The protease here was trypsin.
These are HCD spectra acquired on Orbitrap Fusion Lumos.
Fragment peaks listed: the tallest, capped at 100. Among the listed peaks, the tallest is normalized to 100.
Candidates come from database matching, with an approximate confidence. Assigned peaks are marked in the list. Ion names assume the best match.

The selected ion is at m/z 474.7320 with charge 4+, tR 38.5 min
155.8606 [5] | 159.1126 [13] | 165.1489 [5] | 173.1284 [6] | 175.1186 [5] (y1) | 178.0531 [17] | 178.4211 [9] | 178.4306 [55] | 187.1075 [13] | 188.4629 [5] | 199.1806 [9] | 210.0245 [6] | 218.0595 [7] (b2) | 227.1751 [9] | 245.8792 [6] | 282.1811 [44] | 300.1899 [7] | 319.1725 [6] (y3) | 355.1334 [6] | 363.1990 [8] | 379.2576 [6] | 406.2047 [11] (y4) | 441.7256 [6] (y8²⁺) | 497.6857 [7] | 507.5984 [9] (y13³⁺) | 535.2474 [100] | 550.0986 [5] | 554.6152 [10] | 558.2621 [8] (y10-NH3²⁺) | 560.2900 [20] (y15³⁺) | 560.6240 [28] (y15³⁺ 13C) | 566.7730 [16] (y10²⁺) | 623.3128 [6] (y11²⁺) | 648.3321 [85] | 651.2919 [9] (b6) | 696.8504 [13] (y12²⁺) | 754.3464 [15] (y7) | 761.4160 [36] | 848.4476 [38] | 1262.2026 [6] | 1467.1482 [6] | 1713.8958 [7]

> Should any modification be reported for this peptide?
Yes: carbamidomethylation on C2.

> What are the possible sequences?
GC[Carbamidomethyl]GTKFLSYKFSNSGSR
Est. probability: 0.99

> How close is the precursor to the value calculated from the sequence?
The m/z calculates to 474.7322, so the error is -0.4 ppm.